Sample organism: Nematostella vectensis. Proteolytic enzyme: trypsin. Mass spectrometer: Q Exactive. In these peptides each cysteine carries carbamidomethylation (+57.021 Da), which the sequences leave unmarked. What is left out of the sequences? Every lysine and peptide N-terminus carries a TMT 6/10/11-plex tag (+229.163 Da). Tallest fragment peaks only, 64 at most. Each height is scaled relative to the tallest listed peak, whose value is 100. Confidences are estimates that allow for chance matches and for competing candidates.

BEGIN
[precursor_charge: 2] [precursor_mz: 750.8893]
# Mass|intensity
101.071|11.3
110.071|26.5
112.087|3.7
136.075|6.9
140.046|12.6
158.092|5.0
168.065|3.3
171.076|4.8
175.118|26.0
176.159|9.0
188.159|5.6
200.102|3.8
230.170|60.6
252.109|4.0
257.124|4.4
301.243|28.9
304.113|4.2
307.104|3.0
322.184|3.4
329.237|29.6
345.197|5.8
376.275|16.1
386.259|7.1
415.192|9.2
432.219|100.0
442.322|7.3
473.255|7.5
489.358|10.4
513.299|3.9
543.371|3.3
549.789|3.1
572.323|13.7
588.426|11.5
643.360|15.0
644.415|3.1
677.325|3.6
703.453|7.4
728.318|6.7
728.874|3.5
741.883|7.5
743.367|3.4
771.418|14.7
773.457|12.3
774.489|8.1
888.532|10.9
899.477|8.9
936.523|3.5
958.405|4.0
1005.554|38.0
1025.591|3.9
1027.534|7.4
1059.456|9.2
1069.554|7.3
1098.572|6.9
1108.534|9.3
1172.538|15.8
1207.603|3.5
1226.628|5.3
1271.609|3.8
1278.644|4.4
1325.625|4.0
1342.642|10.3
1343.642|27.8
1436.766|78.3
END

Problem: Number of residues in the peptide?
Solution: 11 amino acid residues.

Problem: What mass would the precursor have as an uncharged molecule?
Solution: Result 1499.764 Da; calc: (m/z − 1.00728) × 2.

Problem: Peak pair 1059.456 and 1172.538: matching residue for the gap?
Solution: That is a gap of 113.082, so it matches leucine or isoleucine (L/I) (residue mass 113.084).

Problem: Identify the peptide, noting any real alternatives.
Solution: VITTEYSSSER, probability 0.99

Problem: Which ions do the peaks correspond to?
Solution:
| m/z | ion |
|---|---|
| 175.118 | y1 |
| 728.318 | y6 |
| 958.405 | y8 |
| 1059.456 | y9 |
| 1172.538 | y10 |
| 329.237 | b1 |
| 442.322 | b2 |
| 543.371 | b3 |
| 644.415 | b4 |
| 773.457 | b5 |
| 936.523 | b6 |
| 158.092 | y1-NH3 |
| 301.243 | a1 |
| 741.883 | prec-H2O++ |
| 304.113 | int(SSE) |
| 112.087 | imm R-NH3 |
| 136.075 | imm Y |
| 230.170 | tag ion |